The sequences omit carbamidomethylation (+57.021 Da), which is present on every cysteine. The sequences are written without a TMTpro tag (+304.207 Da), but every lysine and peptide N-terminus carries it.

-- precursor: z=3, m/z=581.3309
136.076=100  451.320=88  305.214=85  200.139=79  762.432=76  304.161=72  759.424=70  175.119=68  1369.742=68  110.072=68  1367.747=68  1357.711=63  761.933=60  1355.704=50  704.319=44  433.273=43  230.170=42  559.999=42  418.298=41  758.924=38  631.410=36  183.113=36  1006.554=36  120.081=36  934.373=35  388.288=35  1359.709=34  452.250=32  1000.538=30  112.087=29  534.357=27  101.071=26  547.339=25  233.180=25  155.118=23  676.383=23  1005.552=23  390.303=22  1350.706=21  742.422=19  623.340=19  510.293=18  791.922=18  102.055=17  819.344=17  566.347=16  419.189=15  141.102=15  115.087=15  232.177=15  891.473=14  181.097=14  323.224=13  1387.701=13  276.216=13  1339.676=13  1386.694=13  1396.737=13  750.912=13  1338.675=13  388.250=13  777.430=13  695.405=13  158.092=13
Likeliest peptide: IEETNRPM(ox)K
Posterior probability: 90%
PTMs: oxidation on M8; Calculated mass: 1740.9690 Da; Backbone bonds with an ion: 7 of 8; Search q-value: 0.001; From protein: TRAF2 and NCK-interacting protein kinase (TNIK, Q9UKE5); Protein positions: 816-824; Observed mass: 1740.971 Da
Labelled peaks:
immonium E 102.055
immonium R-NH3 112.087
whole tag 305.214
a1+ 390.303
b1+ 418.298
y1+ 451.320
y2-CH4SO+ 534.357
b2+ 547.339
p-CH4SO+++ 559.999
y3-CH4SO+ 631.410
b3+ 676.383
y3+ 695.405
b4-H2O+ 759.424
b4+ 777.430
b5+ 891.473

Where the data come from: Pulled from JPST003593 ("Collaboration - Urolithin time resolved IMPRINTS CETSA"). The sample under study is from Homo sapiens. Recorded for this sample: strain: HEK293; material: cells; fraction: 8. Digestion protease: trypsin. The peptide ions were fragmented by HCD; the mass spectrometer was Q Exactive.